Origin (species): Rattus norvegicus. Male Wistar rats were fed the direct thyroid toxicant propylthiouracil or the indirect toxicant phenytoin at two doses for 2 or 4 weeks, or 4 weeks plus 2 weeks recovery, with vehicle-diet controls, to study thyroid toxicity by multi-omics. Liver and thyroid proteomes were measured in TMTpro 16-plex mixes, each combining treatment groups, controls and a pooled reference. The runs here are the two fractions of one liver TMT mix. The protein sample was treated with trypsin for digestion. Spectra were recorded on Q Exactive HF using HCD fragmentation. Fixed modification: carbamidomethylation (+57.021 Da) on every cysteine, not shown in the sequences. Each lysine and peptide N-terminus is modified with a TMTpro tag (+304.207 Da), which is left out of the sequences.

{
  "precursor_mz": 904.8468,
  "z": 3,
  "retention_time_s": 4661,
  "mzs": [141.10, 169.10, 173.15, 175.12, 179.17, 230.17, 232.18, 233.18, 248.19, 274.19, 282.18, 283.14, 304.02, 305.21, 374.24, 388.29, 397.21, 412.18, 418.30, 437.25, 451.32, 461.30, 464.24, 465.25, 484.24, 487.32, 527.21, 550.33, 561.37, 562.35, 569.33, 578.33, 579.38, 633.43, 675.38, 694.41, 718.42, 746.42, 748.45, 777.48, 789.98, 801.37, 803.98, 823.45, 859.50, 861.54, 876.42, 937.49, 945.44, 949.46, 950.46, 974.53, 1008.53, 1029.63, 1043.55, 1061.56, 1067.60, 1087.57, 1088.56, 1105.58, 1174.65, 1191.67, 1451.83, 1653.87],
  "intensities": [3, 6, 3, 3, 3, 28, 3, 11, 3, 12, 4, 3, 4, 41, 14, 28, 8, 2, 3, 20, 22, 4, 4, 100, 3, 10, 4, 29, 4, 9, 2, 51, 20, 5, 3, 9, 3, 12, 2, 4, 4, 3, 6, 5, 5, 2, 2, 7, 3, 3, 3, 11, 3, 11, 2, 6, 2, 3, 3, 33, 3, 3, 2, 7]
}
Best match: CIPALDSLKPANEDQK as its M+1 isotope
How sure: very likely, 90%
PTMs: only the fixed ones; Calculated mass: 2710.5145 Da; Share of listed intensity explained: 71%; Bond coverage: 15 of 15
Matched peaks: 465.25 -> b1+ | 578.33 -> b2+ | 305.21 -> whole tag | 1105.58 -> y7+ | 550.33 -> a2+ | 451.32 -> y1+ | 579.38 -> y2+ | 437.25 -> a1+ | 746.42 -> b4+ | 974.53 -> b6+ | 694.41 -> y3+ | 562.35 -> y2-NH3+ | 397.21 -> internal PALD | 937.49 -> y5+ | 1061.56 -> b7+ | 803.98 -> b9++ | 169.10 -> internal PA | 823.45 -> y4+ | 633.43 -> internal SLK | 859.50 -> b5+ | 282.18 -> internal IPA | 561.37 -> y2-H2O+ | 527.21 -> internal PANED | 718.42 -> a4+ | 1088.56 -> y7-NH3+ | 1174.65 -> b8+ | 1087.57 -> y7-H2O+ | 141.10 -> internal PA-CO | 1008.53 -> y6+ | 675.38 -> b3+ | 283.14 -> internal PAN | 484.24 -> internal PALDS | 748.45 -> internal DSLK | 412.18 -> internal PANE | 1067.60 -> y14++ | 1043.55 -> b7-H2O+